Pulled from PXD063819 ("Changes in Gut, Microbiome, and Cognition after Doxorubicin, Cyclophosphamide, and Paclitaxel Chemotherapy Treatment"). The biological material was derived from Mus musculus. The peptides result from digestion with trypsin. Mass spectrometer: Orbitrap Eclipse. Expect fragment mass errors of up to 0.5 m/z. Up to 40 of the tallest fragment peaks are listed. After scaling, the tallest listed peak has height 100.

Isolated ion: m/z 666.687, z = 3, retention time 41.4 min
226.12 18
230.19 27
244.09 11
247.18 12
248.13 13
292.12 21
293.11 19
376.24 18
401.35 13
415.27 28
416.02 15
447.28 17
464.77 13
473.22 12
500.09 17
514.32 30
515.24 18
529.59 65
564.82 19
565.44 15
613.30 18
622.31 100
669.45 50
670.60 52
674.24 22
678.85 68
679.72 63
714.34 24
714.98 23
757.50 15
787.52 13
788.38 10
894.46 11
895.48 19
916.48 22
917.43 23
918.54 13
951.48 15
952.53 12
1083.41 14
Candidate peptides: {"[TMT6plex]-NGIC[Carbamidomethyl]LEMGPQPQGVLR": "90%"}
PTMs: a TMT 6/10/11-plex tag on the N-terminus and carbamidomethylation on C4; Formula: C82[13C]4H145N24[15N]O25S2; Monoisotopic mass: 1997.0389 Da; Matched intensity: 20%; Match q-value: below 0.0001; From protein: N-acyl-aromatic-L-amino acid amidohydrolase (carboxylate-forming) (Acy3, Q91XE4); Location: 172-187; Species: Mus musculus; Measured neutral mass: 1997.039 Da
Identified fragments: b2 at 401.35 | b3 at 514.32 | y6 at 669.45 | b4 at 674.24 | b11 2+ at 714.34 | b5 at 787.52 | y8 at 894.46 | b6 at 916.48 | y9 at 951.48